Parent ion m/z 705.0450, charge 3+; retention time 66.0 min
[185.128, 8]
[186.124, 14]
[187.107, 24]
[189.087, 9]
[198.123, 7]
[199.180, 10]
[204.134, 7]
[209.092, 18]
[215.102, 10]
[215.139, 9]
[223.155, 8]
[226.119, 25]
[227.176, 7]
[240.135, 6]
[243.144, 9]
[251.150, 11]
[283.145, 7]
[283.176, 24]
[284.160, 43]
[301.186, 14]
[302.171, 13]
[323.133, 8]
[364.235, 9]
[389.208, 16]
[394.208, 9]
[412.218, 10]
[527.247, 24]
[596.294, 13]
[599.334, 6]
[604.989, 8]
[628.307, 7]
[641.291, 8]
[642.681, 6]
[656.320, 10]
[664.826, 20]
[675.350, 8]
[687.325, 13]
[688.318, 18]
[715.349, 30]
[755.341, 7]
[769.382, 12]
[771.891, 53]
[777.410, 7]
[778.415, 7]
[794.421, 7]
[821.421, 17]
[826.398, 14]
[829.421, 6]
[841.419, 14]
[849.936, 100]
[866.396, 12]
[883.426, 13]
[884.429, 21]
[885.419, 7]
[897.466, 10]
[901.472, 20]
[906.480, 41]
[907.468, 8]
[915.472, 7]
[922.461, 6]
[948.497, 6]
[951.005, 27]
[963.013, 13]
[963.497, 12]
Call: STLLGVLTHGELDNGRGFAR
P(correct): 0.90
Mods: none; Order taken from the database: S1-T2, G10-D13, N14-R20
Peak identities: {"y7": 777.410, "y7 2+": 389.208, "y11 2+": 596.294, "y12 2+": 664.826, "y13 2+": 715.349, "y14 2+": 771.891, "y15 2+": 821.421, "y16 2+": 849.936, "y17 2+": 906.480, "y18 2+": 963.013, "b2": 189.087, "b3": 302.171, "y12-NH3 2+": 656.320, "y16-NH3 2+": 841.419, "y17-H2O 2+": 897.466, "b3-H2O": 284.160, "LL-CO internal": 199.180, "TL internal": 215.139, "LL internal": 227.176}

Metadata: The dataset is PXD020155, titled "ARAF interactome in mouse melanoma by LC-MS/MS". Source species: Mus musculus. Experimental condition: strain: NRAS-mutated mouse melanoma cells; material: cultured melanoma cells; medium: HAM F-12 with 10% fetal bovine serum; extract: anti-ARAF immunoprecipitation, on-bead tryptic digest. enzyme=trypsin. Instrument used: Q Exactive HF-X. Fragmentation used: HCD.